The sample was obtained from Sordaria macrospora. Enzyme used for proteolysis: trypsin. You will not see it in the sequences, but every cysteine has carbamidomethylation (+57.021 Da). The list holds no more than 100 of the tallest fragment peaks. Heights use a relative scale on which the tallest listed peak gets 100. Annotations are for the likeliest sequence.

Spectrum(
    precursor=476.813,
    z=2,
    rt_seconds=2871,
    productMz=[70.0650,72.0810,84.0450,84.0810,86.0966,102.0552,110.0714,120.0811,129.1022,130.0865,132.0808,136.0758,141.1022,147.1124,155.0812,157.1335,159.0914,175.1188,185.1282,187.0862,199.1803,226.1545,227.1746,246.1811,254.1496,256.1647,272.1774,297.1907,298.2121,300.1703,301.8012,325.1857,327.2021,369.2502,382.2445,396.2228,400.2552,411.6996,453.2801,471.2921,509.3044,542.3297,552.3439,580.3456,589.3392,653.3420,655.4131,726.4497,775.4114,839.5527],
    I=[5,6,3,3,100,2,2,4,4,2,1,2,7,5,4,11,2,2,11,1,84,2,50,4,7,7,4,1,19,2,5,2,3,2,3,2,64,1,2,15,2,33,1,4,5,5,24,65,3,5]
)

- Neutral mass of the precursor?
  The m/z less the proton mass (1.00728), all multiplied by 2, is 951.611 Da.

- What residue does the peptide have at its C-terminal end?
  Lysine, symbol K.

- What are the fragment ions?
  - 147.1124: y(1)
- 246.1811: y(2)
- 400.2552: y(4)
- 471.2921: y(5)
- 542.3297: y(6)
- 655.4131: y(7)
- 726.4497: y(8)
- 227.1746: b(2)
- 298.2121: b(3)
- 129.1022: y(1)-H2O
- 130.0865: y(1)-NH3
- 382.2445: y(4)-H2O
- 199.1803: a(2)
- 155.0812: internal PG
- 157.1335: internal LA-CO
- 185.1282: internal LA
- 254.1496: internal PGV
- 256.1647: internal ALA
- 325.1857: internal APGV
- 327.2021: internal ALAA
- 369.2502: internal LALA
- 70.0650: Imm-P
- 72.0810: Imm-V
- 84.0810: Imm-K-NH3
- 86.0966: Imm-L/I

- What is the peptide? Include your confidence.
  LLALAAPGVK [secure]

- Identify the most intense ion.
  The ion Imm-L/I accounts for m/z 86.0966: the immonium ion of leucine or isoleucine.

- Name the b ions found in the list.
  b2 and b3.